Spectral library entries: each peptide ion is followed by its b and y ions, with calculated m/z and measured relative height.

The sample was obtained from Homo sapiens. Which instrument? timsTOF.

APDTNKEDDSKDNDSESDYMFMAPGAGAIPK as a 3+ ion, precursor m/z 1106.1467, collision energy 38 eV
485.31 <455> "y5"
601.27 <930> "b11++"
710.42 <356> "y8"
781.46 <257> "y9"
881.36 <999> "b16++"
912.50 <465> "y10"
986.41 <564> "b9"
1190.61 <495> "y12"
1480.60 <504> "b28++"

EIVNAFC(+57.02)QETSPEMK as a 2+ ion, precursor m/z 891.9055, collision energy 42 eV
243.13 <999> "b2"
504.25 <903> "y4"
527.28 <586> "b5"
674.35 <269> "b6"
692.33 <442> "y6"
821.37 <509> "y7"
949.43 <221> "y8"
1109.46 <480> "y9"
1256.53 <596> "y10"
1441.61 <250> "y12"

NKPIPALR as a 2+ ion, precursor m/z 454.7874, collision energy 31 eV
456.29 <646> "y4"
550.33 <503> "b5"
569.38 <482> "y5"
621.37 <734> "b6"
666.43 <999> "y6"

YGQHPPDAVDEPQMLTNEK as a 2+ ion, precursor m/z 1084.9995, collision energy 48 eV
486.21 <971> "b4"
583.26 <846> "b5"
604.33 <999> "y5"
960.48 <694> "y8"
1089.52 <846> "y9"
1303.62 <125> "y11"

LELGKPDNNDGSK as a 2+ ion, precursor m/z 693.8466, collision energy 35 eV
243.13 <917> "b2"
291.17 <783> "y3"
356.22 <999> "b3"
413.24 <494> "b4"
541.33 <103> "b5"
634.28 <494> "y6"
749.31 <463> "y7"
846.36 <814> "y8"
1031.48 <453> "y10"
1096.53 <278> "b10"
1144.56 <937> "y11"
1273.60 <536> "y12"

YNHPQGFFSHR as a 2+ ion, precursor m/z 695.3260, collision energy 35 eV
415.17 <694> "b3"
546.28 <216> "y4"
640.28 <465> "b5"
697.31 <999> "b6"
750.37 <216> "y6"
844.37 <369> "b7"
878.43 <305> "y7"
975.48 <738> "y8"
1078.47 <375> "b9"

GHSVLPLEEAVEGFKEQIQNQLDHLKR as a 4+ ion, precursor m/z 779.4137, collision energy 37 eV
282.12 <370> "b3"
303.21 <260> "y2"
416.30 <759> "y3"
417.23 <359> "b8++"
481.75 <999> "b9++"
494.27 <442> "b5"
553.36 <380> "y4"
591.32 <338> "b6"
631.32 <916> "b12++"
704.41 <338> "b7"
781.47 <328> "y6"
833.45 <219> "b8"
927.50 <354> "y15++"
992.02 <219> "y16++"
1023.57 <120> "y8"
1033.53 <57> "b10"
1041.56 <239> "y17++"
1077.08 <427> "y18++"
1132.60 <520> "b11"
1141.60 <109> "y19++"
1151.63 <146> "y9"
1206.12 <525> "y20++"
1261.64 <364> "b12"

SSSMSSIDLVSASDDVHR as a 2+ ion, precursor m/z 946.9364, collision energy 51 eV
262.10 <95> "b3"
312.18 <894> "y2"
393.14 <999> "b4"
411.25 <95> "y3"
526.27 <831> "y4"
567.21 <999> "b6"
641.30 <515> "y5"
680.29 <683> "b7"
728.33 <652> "y6"
795.32 <505> "b8"
799.37 <683> "y7"
886.40 <568> "y8"
908.40 <610> "b9"
985.47 <778> "y9"
1098.55 <589> "y10"
1213.58 <252> "y11"
1500.73 <326> "y14"

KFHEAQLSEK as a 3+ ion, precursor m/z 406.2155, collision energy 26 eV
276.16 <747> "y2"
307.16 <837> "b5++"
338.19 <999> "y6++"
363.19 <540> "y3"
413.23 <684> "b3"
476.27 <459> "y4"
542.27 <549> "b4"
604.33 <513> "y5"
613.31 <423> "b5"
675.37 <540> "y6"
741.37 <225> "b6"
804.41 <504> "y7"

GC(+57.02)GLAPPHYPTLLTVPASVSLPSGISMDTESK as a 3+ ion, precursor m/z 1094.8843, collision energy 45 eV
275.08 <999> "b3"
388.16 <361> "b4"
459.20 <416> "b5"
576.27 <659> "y11++"
579.26 <368> "y5"
632.81 <479> "y12++"
710.30 <340> "y6"
769.37 <395> "y15++"
789.41 <444> "b15++"
797.33 <132> "y7"
853.42 <194> "y17++"
916.97 <562> "b18++"
953.43 <395> "b9"
966.51 <347> "b19++"
1010.02 <208> "y20++"
1010.02 <62> "b20++"
1066.56 <569> "y21++"
1066.56 <430> "b21++"
1151.52 <555> "y11"
1151.53 <291> "b11"
1264.61 <548> "b12"
1450.71 <326> "y14"
1460.73 <180> "b29++"
1608.78 <500> "y16"

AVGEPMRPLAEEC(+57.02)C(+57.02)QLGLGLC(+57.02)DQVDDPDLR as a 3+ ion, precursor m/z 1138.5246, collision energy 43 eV
500.28 <444> "y4"
615.31 <392> "y5"
730.34 <311> "y6"
829.41 <999> "y7"
921.42 <437> "b16++"
987.46 <333> "y17++"
1006.47 <326> "b18++"
1034.98 <400> "b19++"
1072.49 <577> "y9"
1232.52 <444> "y10"
1345.61 <348> "y11"
1402.63 <340> "y12"

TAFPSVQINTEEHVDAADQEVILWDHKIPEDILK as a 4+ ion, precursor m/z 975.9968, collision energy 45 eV
320.16 <372> "b3"
373.28 <509> "y3"
546.82 <598> "y9++"
604.34 <431> "y10++"
714.40 <500> "y6"
827.49 <255> "y7"
844.46 <842> "b8"
1046.06 <999> "y17++"
1081.58 <392> "y18++"
1174.61 <431> "y20++"
1224.14 <372> "y21++"